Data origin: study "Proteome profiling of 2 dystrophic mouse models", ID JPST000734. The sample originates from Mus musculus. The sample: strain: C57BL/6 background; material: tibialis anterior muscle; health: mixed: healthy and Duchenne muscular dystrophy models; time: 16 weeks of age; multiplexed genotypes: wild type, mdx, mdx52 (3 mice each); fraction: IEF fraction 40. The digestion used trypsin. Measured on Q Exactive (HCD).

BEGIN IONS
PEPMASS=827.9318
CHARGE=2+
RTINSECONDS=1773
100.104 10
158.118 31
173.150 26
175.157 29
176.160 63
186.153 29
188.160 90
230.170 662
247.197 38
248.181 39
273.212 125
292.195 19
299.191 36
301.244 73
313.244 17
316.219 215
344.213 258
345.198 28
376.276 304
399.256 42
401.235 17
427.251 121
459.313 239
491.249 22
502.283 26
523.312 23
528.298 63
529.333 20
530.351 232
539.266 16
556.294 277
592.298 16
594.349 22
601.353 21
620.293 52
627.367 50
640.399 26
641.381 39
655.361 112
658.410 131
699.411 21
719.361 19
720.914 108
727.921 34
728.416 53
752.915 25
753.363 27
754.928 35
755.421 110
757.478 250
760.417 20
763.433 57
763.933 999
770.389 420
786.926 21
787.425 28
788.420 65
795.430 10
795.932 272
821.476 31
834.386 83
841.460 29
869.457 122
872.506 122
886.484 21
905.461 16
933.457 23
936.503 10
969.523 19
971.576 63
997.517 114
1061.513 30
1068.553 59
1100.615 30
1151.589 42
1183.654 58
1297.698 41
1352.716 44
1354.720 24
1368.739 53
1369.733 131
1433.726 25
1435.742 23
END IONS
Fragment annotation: 376.28 -> y1 | 523.31 -> y2 | 594.35 -> y3 | 821.48 -> y5 | 936.50 -> y6 | 344.21 -> b1 | 491.25 -> b2 | 620.29 -> b3 | 719.36 -> b4 | 834.39 -> b5 | 933.46 -> b6 | 1061.51 -> b7 | 459.31 -> y2-CH4SO | 530.35 -> y3-CH4SO | 658.41 -> y4-CH4SO | 757.48 -> y5-CH4SO | 872.51 -> y6-CH4SO | 971.58 -> y7-CH4SO | 1100.62 -> y8-CH4SO | 427.25 -> b2-CH4SO | 556.29 -> b3-CH4SO | 655.36 -> b4-CH4SO | 770.39 -> b5-CH4SO | 869.46 -> b6-CH4SO | 997.52 -> b7-CH4SO | 1068.55 -> b8-CH4SO | 316.22 -> a1 | 592.30 -> a3 | 905.46 -> a6 | 795.93 -> p-CH4SO++ | 230.17 -> tag ion
Suggested sequence: [+229.1629]-NM[+15.9949]EVDVQAM[+15.9949]K[+229.1629] (confidence 90%)
Chemical formula: C63[13C]8H121N15[15N]2O23S2
Calculated monoisotopic mass: 1653.8472 Da
Error: +1.1 ppm
Backbone bonds with an ion: 9 of 9
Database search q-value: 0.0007
Protein: Sphingosine-1-phosphate lyase 1 (Sgpl1, Q8R0X7)
Residues: 264-273
Neutral mass: 1653.849 Da
Order not shown by the fragments: none